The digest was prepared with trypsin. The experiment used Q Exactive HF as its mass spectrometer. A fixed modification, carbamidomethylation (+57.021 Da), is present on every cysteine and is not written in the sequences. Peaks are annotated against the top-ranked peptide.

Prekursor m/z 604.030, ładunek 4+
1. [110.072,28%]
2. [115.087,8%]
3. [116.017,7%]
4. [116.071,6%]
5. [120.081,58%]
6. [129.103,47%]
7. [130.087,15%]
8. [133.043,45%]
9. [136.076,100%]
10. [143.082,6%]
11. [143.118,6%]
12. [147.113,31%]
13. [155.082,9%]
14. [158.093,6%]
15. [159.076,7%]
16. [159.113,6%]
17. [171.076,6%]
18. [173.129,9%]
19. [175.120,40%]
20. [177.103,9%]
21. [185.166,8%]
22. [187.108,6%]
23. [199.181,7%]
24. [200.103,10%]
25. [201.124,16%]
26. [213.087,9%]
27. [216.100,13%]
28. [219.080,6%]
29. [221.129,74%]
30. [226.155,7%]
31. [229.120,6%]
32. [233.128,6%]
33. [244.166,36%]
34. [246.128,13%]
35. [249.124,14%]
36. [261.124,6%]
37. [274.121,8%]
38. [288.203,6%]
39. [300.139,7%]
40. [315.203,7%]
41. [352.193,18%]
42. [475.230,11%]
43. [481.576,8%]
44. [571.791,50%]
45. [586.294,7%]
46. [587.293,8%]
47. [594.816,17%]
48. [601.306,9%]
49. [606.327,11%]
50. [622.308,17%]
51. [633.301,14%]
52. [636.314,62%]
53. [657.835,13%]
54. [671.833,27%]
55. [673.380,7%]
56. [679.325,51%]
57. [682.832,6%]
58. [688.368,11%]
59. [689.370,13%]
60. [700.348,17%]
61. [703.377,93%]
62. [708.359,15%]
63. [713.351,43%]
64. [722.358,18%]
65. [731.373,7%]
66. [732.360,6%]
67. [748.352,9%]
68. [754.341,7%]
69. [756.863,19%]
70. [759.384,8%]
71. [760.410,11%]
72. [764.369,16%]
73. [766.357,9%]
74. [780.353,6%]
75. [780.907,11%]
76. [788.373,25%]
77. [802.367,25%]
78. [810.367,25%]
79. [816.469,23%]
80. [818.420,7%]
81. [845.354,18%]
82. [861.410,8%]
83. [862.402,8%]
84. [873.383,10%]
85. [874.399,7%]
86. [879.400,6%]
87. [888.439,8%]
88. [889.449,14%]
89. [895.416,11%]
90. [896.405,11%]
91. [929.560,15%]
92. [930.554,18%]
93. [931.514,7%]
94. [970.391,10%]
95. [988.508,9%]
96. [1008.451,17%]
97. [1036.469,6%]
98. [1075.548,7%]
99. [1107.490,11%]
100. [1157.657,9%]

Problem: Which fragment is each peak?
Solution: 147.113 is y(1) +K; 244.166 is y(2) +P; 315.203 is y(3) +A; 475.230 is y(4) +C; 622.308 is y(5) +F; 679.325 is y(6) +G; 810.367 is y(7) +M; 970.391 is y(8) +C; 571.791 is b(9)²⁺; 636.314 is b(10)²⁺ +E; 671.833 is b(11)²⁺ +A; 722.358 is b(12)²⁺ +T; 802.367 is b(13)²⁺ +C; 896.405 is b(15)²⁺ +MG; 129.103 is y(1)-H2O; 130.087 is y(1)-NH3; 226.155 is y(2)-H2O; 713.351 is b(12)-H2O²⁺; 120.081 is imm F; 133.043 is imm C(cam)

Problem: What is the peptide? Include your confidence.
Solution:
- NRIENRFPDEATCMGFCAPK - confident

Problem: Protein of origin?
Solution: Tissue factor pathway inhibitor 2 (TFPI2, P48307), residues 133 to 152.

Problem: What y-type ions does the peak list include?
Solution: y1, y2, y3, y4, y5, y6, y7 and y8.

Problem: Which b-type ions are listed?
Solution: b9, b10, b11, b12, b13 and b15.

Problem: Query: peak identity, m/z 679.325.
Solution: m/z 679.325, ion y(6), the last 6 residues (GFCAPK), charge 1+.